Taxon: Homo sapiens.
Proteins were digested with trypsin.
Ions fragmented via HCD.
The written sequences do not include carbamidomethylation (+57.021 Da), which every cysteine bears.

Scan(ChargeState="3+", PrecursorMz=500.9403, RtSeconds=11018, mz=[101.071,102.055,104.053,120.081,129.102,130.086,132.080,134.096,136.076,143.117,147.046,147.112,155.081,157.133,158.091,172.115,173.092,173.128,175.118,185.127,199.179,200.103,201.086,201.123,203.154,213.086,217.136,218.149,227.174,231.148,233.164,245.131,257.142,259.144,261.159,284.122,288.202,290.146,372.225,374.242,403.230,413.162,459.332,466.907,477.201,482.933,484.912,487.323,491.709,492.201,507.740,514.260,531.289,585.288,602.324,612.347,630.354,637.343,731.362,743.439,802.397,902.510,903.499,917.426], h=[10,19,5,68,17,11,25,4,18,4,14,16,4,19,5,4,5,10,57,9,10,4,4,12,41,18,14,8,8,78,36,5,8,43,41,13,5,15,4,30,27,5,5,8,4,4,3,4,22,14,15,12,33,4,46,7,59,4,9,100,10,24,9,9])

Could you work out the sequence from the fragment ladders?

In neutral form, the 3+ precursor at m/z 500.9403 has a mass of 1499.799 Da.

The y ladder begins at 19.018 (water plus a proton) and is read from the C-terminus:
y1 175.118: +156.100 = R
y2 290.146: +115.028 = D
y3 403.230: +113.084 = L/I
y4 531.289: +128.059 = Q
y5 602.324: +71.035 = A
y6 731.362: +129.038 = E
y7 802.397: +71.035 = A
y8 917.426: +115.029 = D
Step from the last y ion to MH+: 583.38 = an unassigned stretch

The b series is read from the N-terminus and starts from a proton (1.007):
b2 261.159: +260.152 = a gap that fits F + L/I (order open)
b3 374.242: +113.083 = L/I
b4 487.323: +113.081 = L/I

The complement of y 917.426 lies 97.06 from b 487.323: P

Combined: [gap 260.152]LLPDAEAQLDR. These steps give only the mass of each gap. Leu and Ile weigh the same, so both are written L.

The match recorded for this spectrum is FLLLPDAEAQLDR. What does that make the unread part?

260.152 = FL (calculated 260.152)
The peptide's calculated mass is 1499.798 Da.

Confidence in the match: confident
Interpreted peaks:
120.081: immonium F
175.118: y1
602.324: y5
261.159: b2
233.164: a2
531.289: y4
374.242: b3
403.230: y3
102.055: immonium E
290.146: y2
507.740: y9^2
284.122: int PDA
514.260: y4-17
101.071: immonium Q
802.397: y7
917.426: y8
731.362: y6
257.142: y4-18^2
158.091: y1-17
413.162: int PDAE
459.332: a4
487.323: b4
585.288: y5-17